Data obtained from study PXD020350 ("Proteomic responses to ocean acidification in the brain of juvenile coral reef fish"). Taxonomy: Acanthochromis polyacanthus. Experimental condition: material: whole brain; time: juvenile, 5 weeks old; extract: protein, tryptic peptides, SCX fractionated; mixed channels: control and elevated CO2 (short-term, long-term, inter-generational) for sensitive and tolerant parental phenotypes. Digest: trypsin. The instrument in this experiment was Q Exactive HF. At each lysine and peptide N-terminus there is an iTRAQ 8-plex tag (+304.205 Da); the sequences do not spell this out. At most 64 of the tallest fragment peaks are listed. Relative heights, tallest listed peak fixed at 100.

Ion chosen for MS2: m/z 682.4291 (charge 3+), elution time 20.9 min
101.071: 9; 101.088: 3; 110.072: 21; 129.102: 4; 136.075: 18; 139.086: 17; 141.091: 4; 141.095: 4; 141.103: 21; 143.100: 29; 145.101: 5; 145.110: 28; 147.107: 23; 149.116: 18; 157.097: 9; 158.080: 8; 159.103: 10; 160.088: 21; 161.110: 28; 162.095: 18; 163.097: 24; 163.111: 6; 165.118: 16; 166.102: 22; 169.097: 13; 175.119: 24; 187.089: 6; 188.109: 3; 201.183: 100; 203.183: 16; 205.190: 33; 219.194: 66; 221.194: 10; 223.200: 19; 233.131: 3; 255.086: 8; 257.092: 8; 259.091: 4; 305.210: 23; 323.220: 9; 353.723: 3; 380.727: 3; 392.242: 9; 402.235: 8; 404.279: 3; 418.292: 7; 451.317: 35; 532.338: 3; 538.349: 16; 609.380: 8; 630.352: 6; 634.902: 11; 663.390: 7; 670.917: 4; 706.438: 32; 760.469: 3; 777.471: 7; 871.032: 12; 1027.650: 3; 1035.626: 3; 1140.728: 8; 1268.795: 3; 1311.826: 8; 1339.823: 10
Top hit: SVLRPAVLQAPASK (99%)
Elemental formula: C78[13C]14H161N25[15N]2O24
Calculated monoisotopic mass: 2044.2618 Da
Precursor error: +1.8 ppm
Backbone bonds with an ion: 8 of 13
Neutral mass: 2044.265 Da
Stretches of unproven order: V2-V7
Annotated peaks:
451.317 y(1)
706.438 y(4)
305.210 cleaved tag
538.349 y(2)
634.902 b(9)^2
1339.823 b(10)
392.242 b(1)
101.071 imm. Q
609.380 y(3)
1140.728 b(8)
777.471 y(5)
1027.650 b(7)
353.723 y(4)^2
380.727 y(5)-NH3^2
1268.795 b(9)